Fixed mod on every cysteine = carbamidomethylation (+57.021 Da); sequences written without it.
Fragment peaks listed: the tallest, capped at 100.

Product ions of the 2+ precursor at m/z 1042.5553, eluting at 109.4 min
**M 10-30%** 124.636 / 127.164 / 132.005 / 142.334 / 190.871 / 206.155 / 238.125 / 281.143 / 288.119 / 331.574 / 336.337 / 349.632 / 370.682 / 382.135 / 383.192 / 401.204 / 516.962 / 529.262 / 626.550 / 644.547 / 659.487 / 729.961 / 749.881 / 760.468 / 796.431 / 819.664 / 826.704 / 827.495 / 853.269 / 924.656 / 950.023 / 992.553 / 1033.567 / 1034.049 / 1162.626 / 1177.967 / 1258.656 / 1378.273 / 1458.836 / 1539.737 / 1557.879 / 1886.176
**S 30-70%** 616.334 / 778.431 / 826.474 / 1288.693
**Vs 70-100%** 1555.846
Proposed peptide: ADTLQPGLPHK(+100.02)PLPSDLGK (possible, 40%)
Measured neutral mass: 2083.096 Da
Ions assigned: b3+ (288.12), b4-H2O+ (383.19), b4+ (401.20), b5+ (529.26), y6+ (616.33), y14++ (778.43), b8+ (796.43), y8+ (826.47), precursor-H2O++ (1033.57), precursor-NH3++ (1034.05), b11+ (1258.66), y11+ (1288.69), y14+ (1555.85)

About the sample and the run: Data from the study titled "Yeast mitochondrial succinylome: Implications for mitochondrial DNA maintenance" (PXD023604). Sample from Saccharomyces cerevisiae. Experimental condition: material: mitochondria (mitoplasts); genotype: wild type; extract: anti-succinyllysine enrichment. Digested with trypsin. MS/MS on LTQ Orbitrap Elite, fragmentation by HCD.